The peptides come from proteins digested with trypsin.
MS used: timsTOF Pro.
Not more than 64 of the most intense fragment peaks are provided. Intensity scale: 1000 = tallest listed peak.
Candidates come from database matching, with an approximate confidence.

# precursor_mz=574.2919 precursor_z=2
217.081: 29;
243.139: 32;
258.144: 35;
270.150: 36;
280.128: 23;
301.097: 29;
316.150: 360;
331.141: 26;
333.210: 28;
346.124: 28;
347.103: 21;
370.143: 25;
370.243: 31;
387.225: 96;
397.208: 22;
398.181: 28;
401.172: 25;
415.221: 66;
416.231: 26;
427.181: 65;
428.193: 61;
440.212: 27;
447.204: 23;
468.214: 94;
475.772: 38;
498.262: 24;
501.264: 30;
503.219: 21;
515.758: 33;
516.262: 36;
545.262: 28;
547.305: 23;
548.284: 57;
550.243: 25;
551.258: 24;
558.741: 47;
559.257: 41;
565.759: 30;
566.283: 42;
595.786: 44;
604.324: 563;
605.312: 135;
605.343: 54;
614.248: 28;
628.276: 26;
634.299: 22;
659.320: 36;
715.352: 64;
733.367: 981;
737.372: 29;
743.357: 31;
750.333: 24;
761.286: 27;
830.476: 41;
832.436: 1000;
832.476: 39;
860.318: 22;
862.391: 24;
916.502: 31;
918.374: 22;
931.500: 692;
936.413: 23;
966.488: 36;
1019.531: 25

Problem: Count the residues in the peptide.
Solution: Residue count: 10.

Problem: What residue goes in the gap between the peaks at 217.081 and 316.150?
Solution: The residue matching the gap of 99.069 is valine (V), residue mass 99.068.

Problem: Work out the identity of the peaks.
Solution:
547.305: y(4)
604.324: y(5)
733.367: y(6)
832.436: y(7)
931.500: y(8)
217.081: b(2)
316.150: b(3)
415.221: b(4)
370.243: y(3)-NH3
715.352: y(6)-H2O
397.208: b(4)-H2O
387.225: a(4)
331.141: int(GC[Carbamidomethyl]I)
347.103: int(EGC[Carbamidomethyl])

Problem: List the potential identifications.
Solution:
* SEVVEGC[Carbamidomethyl]IVR, 0.99

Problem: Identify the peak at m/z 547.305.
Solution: Ion: y(4). m/z: 547.305. Corresponds to the last 4 residues (CIVR), charge 1+.

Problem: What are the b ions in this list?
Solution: b2, b3 and b4.

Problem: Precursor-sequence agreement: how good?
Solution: Expected m/z 574.2924; deviation -0.9 ppm.